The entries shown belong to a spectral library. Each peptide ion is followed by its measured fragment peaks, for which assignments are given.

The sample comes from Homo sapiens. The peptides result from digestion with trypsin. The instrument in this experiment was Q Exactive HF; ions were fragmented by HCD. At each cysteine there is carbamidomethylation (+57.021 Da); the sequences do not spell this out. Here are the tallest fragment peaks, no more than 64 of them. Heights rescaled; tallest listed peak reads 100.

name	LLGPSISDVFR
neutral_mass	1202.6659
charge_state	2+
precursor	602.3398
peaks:
120.081[34] "immonium F";
127.087[25] "GP-CO internal";
129.078[5];
129.102[14];
133.086[16];
135.081[5];
136.076[13];
143.070[12];
147.113[16];
155.081[14] "GP internal";
157.097[7] "PS-CO internal";
157.134[7];
163.112[7];
168.329[5];
173.128[9] "SI-CO internal";
175.119[19] "y1";
182.081[6];
183.113[5] "SI-H2O internal";
185.092[9] "PS internal";
185.165[16];
187.144[9];
188.868[5];
199.180[81] "a2";
201.123[15] "SI internal";
213.160[15];
215.139[6];
221.095[6];
224.103[11] "GPS-H2O internal";
226.378[5];
227.175[24] "b2";
228.134[9];
229.119[8];
239.105[52];
242.114[17] "GPS internal";
247.111[18];
260.195[6];
281.106[7];
309.192[7];
327.112[6];
327.143[5];
327.203[8];
337.189[8];
341.091[5];
341.216[5];
347.103[6];
403.214[15] "y7-H2O(2+)";
421.256[16] "y3";
460.747[34] "y8(2+)";
536.283[5] "y4";
623.315[88] "y5";
736.400[33] "y6";
752.967[5];
805.385[10];
823.430[57] "y7";
843.469[6];
904.451[9];
920.481[26] "y8";
922.814[6];
961.491[6];
977.505[100] "y9";
1090.595[11] "y10"
ID confidence: near certain

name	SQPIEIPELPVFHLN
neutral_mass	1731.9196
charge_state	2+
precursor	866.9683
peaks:
120.081[27] "immonium F";
136.076[10];
147.113[5];
150.876[6];
151.473[6];
159.092[5];
163.112[8];
166.360[5];
169.134[6];
173.129[6];
173.548[5];
183.149[38];
199.181[10];
211.144[25];
216.098[35] "b2";
227.103[9];
227.176[6];
239.105[28];
250.124[7];
251.148[6];
285.134[8];
313.150[7] "b3";
340.187[100] "PIE internal";
363.152[5];
383.203[20] "y3";
453.270[24] "PIEI internal";
530.273[9] "y4";
555.279[5] "b5";
589.291[15];
594.338[10] "PVFHL internal";
600.863[6];
683.374[8] "PELPVF internal";
722.642[6];
726.392[25] "y6";
732.744[6];
792.444[8];
799.715[5];
820.437[16];
839.477[12] "y7";
859.164[5];
933.522[14];
934.498[12];
935.515[6];
975.768[6];
1048.543[10] "y9-NH3";
1065.572[70] "y9";
1177.571[8];
1178.657[9] "y10";
1289.680[6] "y11-H2O";
1307.697[6] "y11";
1517.840[9] "y13";
1612.834[6]
ID confidence: near certain